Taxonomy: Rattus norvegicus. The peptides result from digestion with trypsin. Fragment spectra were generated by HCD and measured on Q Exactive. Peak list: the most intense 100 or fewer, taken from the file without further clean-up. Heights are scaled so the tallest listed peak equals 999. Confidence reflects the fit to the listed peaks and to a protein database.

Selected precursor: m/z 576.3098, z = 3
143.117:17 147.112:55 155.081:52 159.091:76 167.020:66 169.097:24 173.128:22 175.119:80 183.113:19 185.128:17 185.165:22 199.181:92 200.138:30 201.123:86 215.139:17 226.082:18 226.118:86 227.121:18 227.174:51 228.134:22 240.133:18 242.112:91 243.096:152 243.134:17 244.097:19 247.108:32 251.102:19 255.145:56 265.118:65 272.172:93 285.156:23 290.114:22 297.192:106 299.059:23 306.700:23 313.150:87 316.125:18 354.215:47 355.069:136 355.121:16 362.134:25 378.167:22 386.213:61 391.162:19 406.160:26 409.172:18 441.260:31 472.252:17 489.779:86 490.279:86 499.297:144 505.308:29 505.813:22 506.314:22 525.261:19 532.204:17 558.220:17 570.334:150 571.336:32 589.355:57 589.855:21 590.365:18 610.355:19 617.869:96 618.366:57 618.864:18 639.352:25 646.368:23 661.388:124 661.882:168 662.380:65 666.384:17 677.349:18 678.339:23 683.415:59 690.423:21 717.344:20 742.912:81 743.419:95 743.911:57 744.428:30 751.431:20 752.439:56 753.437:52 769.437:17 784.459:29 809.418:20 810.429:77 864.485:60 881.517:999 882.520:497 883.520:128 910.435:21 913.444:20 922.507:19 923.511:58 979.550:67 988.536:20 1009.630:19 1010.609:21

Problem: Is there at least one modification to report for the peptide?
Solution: Yes, the peptide carries acetylation on the N-terminus.

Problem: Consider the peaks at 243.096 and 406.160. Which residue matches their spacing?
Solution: It works out to 163.064, which fits tyrosine (Y) (residue mass 163.063).

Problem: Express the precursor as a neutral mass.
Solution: It comes to 1725.908 Da, via (m/z − 1.00728) × 3.

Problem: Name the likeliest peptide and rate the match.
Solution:
#1 (ac)-AEYSGPAKPTLALNPR: very high

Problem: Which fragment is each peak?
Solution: y1 at 175.12; y2 at 272.17; y3 at 386.21; y4 at 499.30; y5 at 570.33; y6 at 683.42; y7 at 784.46; y8 at 881.52; y8 2+ at 441.26; y9 at 1009.63; y9 2+ at 505.31; y11 2+ at 589.36; y12 2+ at 617.87; y13 2+ at 661.39; y14 2+ at 742.91; b2 at 243.10; b3 at 406.16; y2-NH3 at 255.15; y6-NH3 at 666.38; y8-NH3 at 864.49; b5-H2O at 532.20; a3 at 378.17; int(GP) at 155.08; int(PA) at 169.10; int(LA) at 185.13; int(AK) at 200.14; int(TL) at 215.14; int(GPA) at 226.12; int(LN) at 228.13; int(SGP) at 242.11; int(YS) at 251.10; int(PAK) at 297.19; int(SGPA) at 313.15; int(GPAK) at 354.22; int(PTLALN) at 610.36; int(GPA) 13C at 227.12; b2 13C at 244.10; y9 2+ 13C at 505.81; y9 2+ 13C2 at 506.31; y5 13C at 571.34; y11 2+ 13C at 589.86; y12 2+ 13C at 618.37; y12 2+ 13C2 at 618.86; y14 2+ 13C at 743.42; y8 13C at 882.52; y8 13C2 at 883.52

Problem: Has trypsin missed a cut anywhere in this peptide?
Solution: Missed sites: 0.

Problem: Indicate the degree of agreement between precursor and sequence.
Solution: Calculated m/z: 576.3089; error: +1.5 ppm.